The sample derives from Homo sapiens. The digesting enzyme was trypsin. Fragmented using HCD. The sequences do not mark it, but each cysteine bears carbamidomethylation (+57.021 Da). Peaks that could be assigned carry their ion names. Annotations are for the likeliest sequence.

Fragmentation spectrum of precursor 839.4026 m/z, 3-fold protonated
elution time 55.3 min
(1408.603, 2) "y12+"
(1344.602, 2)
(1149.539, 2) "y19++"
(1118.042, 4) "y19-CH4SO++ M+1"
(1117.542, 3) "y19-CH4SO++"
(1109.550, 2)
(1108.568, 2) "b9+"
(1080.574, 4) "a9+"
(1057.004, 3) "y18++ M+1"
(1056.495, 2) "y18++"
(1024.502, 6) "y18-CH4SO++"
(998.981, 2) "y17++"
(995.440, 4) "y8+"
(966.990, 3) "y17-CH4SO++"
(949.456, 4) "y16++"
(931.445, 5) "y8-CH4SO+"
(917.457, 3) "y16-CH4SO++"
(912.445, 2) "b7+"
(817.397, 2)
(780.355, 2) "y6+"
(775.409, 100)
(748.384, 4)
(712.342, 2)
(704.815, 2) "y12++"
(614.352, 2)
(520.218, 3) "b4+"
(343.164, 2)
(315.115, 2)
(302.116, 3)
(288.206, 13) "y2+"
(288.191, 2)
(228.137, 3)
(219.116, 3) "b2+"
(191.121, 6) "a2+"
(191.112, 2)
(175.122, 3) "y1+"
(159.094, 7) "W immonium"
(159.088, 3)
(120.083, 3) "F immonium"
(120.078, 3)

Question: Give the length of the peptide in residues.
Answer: Residues: 21.

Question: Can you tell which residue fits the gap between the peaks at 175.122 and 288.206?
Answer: gap=113.084; residue=leucine or isoleucine (L/I); residue mass=113.084

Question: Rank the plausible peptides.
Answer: AFWDVHRPVPGCVNTTEM[+15.9949]DIR (almost certain, 99%)

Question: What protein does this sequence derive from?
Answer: Regulator of G-protein signaling 6 (RGS6, P49758), residues 198 to 218.

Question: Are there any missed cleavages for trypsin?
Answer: Zero missed sites.